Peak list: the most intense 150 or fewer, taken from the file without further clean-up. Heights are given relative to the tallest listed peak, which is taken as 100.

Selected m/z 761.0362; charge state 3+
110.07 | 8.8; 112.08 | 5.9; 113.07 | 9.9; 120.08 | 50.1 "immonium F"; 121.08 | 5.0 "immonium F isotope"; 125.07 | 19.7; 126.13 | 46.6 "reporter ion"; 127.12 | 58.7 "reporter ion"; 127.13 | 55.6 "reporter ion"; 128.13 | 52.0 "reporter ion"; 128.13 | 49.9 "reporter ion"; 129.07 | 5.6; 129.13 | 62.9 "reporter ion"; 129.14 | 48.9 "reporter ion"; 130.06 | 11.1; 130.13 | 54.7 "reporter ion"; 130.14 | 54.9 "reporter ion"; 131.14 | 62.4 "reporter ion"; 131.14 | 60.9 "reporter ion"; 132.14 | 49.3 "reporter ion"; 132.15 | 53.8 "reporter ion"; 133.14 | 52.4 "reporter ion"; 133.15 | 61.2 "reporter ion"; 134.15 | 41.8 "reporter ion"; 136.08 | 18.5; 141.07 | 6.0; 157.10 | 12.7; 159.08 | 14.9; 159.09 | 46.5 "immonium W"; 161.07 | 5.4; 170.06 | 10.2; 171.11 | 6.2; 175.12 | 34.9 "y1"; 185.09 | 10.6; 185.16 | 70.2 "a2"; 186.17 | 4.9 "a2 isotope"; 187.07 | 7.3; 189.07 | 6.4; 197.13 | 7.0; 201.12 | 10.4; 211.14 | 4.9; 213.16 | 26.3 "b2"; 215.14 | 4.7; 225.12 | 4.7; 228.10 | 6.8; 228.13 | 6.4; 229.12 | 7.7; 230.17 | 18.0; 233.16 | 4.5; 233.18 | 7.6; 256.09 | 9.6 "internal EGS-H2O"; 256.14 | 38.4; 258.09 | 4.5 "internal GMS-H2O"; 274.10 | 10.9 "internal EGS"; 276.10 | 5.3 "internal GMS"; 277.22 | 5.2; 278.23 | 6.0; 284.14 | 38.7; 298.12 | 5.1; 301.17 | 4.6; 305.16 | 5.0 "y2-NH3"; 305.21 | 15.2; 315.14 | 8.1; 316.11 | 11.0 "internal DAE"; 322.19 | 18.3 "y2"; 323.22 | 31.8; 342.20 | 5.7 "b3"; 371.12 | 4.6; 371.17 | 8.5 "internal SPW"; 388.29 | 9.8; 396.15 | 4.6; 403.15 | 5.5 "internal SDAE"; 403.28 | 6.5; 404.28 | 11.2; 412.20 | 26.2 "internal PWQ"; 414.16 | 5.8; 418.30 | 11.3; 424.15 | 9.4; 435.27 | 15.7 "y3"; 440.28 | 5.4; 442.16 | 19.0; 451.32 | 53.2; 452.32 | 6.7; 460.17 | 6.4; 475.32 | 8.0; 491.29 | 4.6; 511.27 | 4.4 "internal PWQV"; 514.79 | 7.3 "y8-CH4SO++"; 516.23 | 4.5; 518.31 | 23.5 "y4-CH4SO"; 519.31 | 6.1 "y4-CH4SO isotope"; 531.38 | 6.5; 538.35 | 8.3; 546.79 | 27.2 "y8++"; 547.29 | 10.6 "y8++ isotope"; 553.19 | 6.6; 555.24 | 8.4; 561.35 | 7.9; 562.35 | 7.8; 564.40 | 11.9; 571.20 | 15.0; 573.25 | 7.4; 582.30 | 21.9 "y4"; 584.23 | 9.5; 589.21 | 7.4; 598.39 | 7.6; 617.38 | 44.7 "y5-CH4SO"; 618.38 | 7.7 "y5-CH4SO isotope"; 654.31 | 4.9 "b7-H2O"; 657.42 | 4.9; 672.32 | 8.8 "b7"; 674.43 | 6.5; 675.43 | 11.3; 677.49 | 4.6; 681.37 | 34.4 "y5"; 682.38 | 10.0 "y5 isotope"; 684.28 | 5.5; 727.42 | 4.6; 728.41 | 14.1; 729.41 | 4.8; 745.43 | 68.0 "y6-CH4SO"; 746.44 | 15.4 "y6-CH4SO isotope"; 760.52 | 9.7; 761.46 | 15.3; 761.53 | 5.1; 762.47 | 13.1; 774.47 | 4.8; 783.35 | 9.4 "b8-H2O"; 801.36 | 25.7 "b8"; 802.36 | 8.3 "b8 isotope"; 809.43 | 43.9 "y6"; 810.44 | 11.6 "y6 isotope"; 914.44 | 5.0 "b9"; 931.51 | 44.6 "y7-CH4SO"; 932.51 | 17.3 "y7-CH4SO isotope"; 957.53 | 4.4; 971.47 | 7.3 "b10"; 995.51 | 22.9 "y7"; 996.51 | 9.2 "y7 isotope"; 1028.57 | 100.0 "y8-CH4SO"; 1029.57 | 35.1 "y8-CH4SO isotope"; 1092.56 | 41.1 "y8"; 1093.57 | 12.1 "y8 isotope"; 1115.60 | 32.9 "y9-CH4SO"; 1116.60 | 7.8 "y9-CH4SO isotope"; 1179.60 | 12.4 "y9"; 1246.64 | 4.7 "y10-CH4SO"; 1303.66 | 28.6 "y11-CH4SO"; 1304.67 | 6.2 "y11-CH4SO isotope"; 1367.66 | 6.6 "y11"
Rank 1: IVEGSDAEIGMSPWQVM(ox)LFR - 99%
Modified residues: oxidation on M17
Matched intensity: 72%
Source protein: Prothrombin (F2, P00734)
Position in protein: 364-383

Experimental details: The sample was prepared from Homo sapiens. Digestion enzyme: trypsin. How were the spectra acquired? On Orbitrap Exploris 480, using HCD.